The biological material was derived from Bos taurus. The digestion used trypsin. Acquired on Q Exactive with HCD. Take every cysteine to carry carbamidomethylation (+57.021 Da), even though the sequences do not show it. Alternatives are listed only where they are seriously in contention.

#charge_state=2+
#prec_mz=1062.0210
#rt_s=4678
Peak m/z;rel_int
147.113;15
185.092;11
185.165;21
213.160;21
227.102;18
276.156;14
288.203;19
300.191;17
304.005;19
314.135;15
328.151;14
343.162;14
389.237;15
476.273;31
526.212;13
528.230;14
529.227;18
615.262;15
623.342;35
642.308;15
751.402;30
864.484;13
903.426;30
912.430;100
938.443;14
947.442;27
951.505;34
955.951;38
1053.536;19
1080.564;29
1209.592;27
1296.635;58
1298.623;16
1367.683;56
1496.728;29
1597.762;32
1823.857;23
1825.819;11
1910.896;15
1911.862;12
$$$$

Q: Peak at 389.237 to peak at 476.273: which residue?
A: Delta = 87.036; match: serine (S) (residue mass 87.032).

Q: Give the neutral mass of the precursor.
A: 2122.027 Da, from (m/z − 1.00728) × 2.

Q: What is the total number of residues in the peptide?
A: It contains 19 residues.

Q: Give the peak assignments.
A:
* 147.113 = y(1) +K
* 276.156 = y(2) +E
* 389.237 = y(3) +L
* 476.273 = y(4) +S
* 623.342 = y(5) +F
* 751.402 = y(6) +Q
* 864.484 = y(7) +L
* 951.505 = y(8) +S
* 1080.564 = y(9) +E
* 1209.592 = y(10) +E
* 1296.635 = y(11) +S
* 1367.683 = y(12) +A
* 1496.728 = y(13) +E
* 1597.762 = y(14) +T
* 1823.857 = y(16) +PE
* 912.430 = y(16)++
* 1910.896 = y(17) +S
* 955.951 = y(17)++
* 213.160 = b(2) +LV
* 300.191 = b(3) +S
* 903.426 = y(16)-H2O++
* 947.442 = y(17)-NH3++
* 185.165 = a(2)
* 185.092 = int. SP
* 227.102 = int. PE
* 314.135 = int. SPE
* 328.151 = int. PET
* 528.230 = int. PETEA
* 615.262 = int. PETEAS

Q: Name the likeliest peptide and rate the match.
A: {"LVSPETEASEESLQFSLEK": "99%"}

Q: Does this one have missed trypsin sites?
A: No site was missed.

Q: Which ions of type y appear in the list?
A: y1, y2, y3, y4, y5, y6, y7, y8, y9, y10, y11, y12, y13, y14, y16 and y17.

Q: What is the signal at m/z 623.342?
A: m/z 623.342 is due to y(5), that is, the last 5 residues (FSLEK), charge 1+.

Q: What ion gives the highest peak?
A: The peak at m/z 912.430 is the ion y(16)++, which here means the last 16 residues (PETEASEESLQFSLEK), charge 2+.